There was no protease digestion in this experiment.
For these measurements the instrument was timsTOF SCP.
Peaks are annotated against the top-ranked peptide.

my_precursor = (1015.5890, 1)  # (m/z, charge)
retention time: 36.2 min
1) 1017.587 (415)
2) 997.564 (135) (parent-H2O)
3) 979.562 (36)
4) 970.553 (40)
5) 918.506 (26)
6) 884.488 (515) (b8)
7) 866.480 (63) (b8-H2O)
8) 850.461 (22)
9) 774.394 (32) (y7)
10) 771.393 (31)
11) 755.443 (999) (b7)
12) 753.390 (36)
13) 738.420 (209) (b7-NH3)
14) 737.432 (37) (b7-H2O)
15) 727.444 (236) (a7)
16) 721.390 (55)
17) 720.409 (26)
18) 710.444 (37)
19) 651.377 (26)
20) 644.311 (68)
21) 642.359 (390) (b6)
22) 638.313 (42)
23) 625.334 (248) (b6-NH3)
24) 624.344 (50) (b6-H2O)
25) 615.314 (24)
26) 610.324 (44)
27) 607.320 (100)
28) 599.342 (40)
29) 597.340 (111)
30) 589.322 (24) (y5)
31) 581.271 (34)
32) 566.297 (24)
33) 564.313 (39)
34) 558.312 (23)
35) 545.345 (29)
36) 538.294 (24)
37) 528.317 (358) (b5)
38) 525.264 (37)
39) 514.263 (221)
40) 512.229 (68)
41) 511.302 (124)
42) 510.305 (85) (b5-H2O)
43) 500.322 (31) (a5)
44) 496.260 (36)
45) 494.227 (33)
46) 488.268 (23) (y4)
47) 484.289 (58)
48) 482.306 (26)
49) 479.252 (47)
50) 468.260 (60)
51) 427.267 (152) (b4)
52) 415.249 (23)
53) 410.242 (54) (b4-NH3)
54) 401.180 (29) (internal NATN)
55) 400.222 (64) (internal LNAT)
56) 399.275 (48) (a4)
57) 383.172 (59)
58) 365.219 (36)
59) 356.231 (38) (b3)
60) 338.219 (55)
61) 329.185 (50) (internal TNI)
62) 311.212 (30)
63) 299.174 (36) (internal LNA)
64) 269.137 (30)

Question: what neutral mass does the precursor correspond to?
1014.582 Da, i.e. (m/z − 1.00728) × 1.

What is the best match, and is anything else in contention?
KLNATNIEL 99%

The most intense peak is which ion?
m/z 755.443: b7, the first 7 residues (KLNATNI), charge 1+.

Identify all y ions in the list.
y4, y5 and y7.